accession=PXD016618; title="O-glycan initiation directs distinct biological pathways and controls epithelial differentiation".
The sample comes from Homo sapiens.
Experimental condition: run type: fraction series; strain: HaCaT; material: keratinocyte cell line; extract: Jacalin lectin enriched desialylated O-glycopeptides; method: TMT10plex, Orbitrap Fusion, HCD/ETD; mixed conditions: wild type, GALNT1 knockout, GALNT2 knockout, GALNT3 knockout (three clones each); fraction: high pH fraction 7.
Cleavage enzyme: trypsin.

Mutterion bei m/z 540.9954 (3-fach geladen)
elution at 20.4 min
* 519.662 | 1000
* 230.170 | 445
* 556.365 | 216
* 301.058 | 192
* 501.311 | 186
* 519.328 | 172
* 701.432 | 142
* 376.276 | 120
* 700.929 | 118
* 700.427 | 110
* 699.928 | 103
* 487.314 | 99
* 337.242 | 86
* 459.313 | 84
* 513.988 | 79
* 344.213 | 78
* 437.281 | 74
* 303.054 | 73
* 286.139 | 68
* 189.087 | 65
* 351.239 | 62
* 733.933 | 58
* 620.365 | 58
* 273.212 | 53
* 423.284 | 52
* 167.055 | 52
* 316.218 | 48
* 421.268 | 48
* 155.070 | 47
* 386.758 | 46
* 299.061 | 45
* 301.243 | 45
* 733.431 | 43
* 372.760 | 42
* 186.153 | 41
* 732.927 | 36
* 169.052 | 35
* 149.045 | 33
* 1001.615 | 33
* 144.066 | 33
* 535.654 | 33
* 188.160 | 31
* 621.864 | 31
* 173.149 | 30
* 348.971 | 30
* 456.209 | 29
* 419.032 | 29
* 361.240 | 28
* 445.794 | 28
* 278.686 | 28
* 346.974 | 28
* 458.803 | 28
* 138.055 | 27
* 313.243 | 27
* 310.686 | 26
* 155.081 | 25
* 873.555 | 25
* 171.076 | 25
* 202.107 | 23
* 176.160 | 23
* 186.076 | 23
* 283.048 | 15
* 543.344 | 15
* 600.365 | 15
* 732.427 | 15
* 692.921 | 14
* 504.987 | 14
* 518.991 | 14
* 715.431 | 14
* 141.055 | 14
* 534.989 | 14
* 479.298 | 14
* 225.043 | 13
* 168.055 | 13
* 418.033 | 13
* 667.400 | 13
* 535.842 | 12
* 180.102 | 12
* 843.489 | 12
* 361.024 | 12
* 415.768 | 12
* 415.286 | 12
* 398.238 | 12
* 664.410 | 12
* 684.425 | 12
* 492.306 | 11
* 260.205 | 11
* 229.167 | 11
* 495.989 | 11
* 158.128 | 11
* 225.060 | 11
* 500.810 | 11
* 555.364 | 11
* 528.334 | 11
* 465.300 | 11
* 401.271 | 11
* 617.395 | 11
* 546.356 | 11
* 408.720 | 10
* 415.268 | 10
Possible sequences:
- [TMT6plex]-NK[TMT6plex]ATQPM[Oxidation]K[TMT6plex] (90%)
Modified residues: a TMT 6/10/11-plex tag on the N-terminus, a TMT 6/10/11-plex tag on K2, oxidation on M7 and a TMT 6/10/11-plex tag on K8
Elemental formula: C62[13C]12H128N15[15N]3O19S
Calculated monoisotopic mass: 1619.9637 Da
Bond coverage: 6 of 7
Protein: Inactive C-alpha-formylglycine-generating enzyme 2 (SUMF2, Q8NBJ7)
Residues: 106-113
Protein's organism: Homo sapiens
Neutral mass: 1619.964 Da
What each peak is: 519.66 (p-CH4SO^3), 230.17 (intact tag), 556.37 (y3-CH4SO), 501.31 (b5^2), 376.28 (y1), 459.31 (y2-CH4SO), 344.21 (b1), 437.28 (b4^2), 351.24 (b2^2), 620.37 (y3), 316.22 (a1), 386.76 (b3^2), 1001.62 (b5), 278.69 (y3-CH4SO^2), 310.69 (y3^2), 873.56 (b4), 534.99 (p-H2O^3), 684.43 (y4-CH4SO), 492.31 (b5-H2O^2)